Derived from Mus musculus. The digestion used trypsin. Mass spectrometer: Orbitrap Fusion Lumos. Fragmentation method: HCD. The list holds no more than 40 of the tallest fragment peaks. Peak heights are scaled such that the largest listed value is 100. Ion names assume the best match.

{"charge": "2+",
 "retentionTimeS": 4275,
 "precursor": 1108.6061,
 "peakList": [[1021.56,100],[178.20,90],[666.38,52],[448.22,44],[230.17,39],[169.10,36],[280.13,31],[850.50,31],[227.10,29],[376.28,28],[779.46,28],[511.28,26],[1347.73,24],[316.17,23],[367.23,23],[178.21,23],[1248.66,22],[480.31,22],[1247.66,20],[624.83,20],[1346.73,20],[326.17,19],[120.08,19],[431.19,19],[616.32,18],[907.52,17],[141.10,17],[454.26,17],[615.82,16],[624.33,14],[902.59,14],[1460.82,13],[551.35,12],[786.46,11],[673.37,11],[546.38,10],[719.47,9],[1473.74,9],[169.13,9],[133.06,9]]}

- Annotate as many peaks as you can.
  133.06 [y(1)+ +N], 280.13 [y(2)+ +F], 448.22 [y(4)+ +PA], 367.23 [b(1)+ +[TMT6plex]-H], 480.31 [b(2)+ +I], 551.35 [b(3)+ +A], 666.38 [b(4)+ +D], 779.46 [b(5)+ +L], 850.50 [b(6)+ +A], 907.52 [b(7)+ +G], 1021.56 [b(8)+ +N], 1247.66 [b(10)+ +PE], 624.33 [b(10)++], 1346.73 [b(11)+ +V], 431.19 [y(4)-NH3+], 615.82 [b(10)-NH3++], 141.10 [internal-PA-CO], 169.10 [internal-PA], 227.10 [internal-PE], 316.17 [internal-PAF], 326.17 [internal-PEV], 120.08 [immonium F], 230.17 [intact tag], 616.32 [b(10)-NH3++ 13C], 624.83 [b(10)++ 13C], 1248.66 [b(10)+ 13C], 1347.73 [b(11)+ 13C]

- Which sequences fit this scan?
  [TMT6plex]-HIADLAGNPEVILPVPAFN (prob. 90%)

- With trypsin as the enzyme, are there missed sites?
  None.

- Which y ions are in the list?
  y1, y2 and y4.